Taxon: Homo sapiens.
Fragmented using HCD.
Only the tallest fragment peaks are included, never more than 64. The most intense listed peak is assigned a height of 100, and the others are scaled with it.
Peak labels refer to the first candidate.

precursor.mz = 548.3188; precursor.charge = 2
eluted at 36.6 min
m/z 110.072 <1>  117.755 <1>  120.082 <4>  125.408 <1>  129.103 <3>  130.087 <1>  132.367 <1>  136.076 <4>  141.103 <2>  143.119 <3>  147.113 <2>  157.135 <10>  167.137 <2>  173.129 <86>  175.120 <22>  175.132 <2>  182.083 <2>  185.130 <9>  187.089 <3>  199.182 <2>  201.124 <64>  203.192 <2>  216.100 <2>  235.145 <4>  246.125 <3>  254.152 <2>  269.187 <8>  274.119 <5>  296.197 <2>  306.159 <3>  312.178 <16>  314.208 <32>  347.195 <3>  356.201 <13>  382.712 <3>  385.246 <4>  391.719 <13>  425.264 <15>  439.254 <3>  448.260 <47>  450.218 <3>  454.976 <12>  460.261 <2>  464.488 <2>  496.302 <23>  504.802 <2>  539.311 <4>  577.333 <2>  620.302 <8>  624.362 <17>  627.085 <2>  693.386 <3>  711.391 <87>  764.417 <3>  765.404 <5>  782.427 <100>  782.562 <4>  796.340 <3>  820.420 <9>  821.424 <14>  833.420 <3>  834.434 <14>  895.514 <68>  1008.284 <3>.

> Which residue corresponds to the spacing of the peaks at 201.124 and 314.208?
The match is leucine or isoleucine (L/I): gap 113.084, residue mass 113.084.

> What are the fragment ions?
782.427 y7
711.391 y6
173.129 a2
895.514 y8
201.124 b2
448.260 y8++
314.208 b3
496.302 y4
175.120 y1
624.362 y5
312.178 y2
425.264 y3
391.719 y7++
356.201 y6++
157.135 int(LA-CO)
185.130 int(LA)
765.404 y7-NH3
539.311 parent-H2O++
385.246 b4
439.254 y8-H2O++
764.417 y7-H2O
693.386 y6-H2O
382.712 y7-H2O++
347.195 y6-H2O++
504.802 y9++
216.100 int(SQ)
296.197 b3-H2O
110.072 immonium H

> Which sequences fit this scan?
#1 SLLASQALHR	99%

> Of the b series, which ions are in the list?
b2, b3 and b4.

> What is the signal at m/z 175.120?
At m/z 175.120: y1, corresponding to the last residue (R), charge 1+.

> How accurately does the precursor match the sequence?
Using the theoretical m/z of 548.3171, one obtains an error of +3.1 ppm.